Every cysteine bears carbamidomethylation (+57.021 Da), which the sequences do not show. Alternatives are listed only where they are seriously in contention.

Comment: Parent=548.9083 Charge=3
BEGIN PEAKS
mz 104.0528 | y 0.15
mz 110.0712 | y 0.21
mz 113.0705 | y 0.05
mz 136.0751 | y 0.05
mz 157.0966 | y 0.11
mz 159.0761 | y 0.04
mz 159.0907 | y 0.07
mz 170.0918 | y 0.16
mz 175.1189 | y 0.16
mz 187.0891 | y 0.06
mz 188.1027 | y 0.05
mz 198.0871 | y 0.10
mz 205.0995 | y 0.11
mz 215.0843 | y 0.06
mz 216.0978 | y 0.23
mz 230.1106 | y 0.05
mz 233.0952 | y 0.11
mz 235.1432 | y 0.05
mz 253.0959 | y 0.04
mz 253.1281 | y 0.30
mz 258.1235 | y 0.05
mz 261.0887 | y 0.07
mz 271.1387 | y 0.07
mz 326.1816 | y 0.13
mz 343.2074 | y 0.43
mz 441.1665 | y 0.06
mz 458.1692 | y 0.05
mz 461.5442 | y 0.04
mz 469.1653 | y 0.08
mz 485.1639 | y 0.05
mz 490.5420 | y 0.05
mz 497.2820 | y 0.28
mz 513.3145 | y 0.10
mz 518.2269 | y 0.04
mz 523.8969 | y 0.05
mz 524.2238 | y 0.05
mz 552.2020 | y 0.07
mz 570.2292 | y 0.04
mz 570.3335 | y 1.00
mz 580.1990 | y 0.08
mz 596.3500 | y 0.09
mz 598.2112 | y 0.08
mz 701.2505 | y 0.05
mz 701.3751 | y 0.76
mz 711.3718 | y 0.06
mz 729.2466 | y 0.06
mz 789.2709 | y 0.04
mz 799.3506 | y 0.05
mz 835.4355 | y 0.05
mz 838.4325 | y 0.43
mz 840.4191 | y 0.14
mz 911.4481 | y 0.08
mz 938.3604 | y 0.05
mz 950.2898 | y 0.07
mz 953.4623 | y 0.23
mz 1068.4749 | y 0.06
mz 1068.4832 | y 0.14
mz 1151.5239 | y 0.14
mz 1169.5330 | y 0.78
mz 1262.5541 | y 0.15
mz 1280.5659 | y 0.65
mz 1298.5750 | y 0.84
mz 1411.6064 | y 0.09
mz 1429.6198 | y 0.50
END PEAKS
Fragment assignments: 175.1189 y1+; 343.2074 y3+; 513.3145 y5+; 570.3335 y6+; 701.3751 y7+; 838.4325 y8+; 953.4623 y9+; 1068.4832 y10+; 1169.5330 y11+; 1298.5750 y12+; 1429.6198 y13+; 216.0978 b3+; 326.1816 y3-NH3+; 1151.5239 y11-H2O+; 1280.5659 y12-H2O+; 1411.6064 y13-H2O+; 198.0871 b3-H2O+; 458.1692 b5-H2O+; 789.2709 b8-H2O+; 188.1027 a3+; 159.0761 GT internal; 205.0995 TM-CO internal; 215.0843 TM-H2O internal; 233.0952 TM internal; 261.0887 ME internal; 469.1653 TDDH internal; 104.0528 imm(M); 110.0712 imm(H)
Assignment: GGTMETDDHMGGIPAR, 99%
Modified residues: none
Precursor mass error: -0.1 ppm
Share of listed intensity explained: 73%
Bonds covered: 11 of 15
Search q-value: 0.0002

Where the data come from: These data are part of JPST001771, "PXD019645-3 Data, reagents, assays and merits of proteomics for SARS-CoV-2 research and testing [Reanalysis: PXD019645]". Conditions of this sample: material: cells. Cleavage enzyme: trypsin. Measurements were performed with Orbitrap Fusion Lumos as the instrument.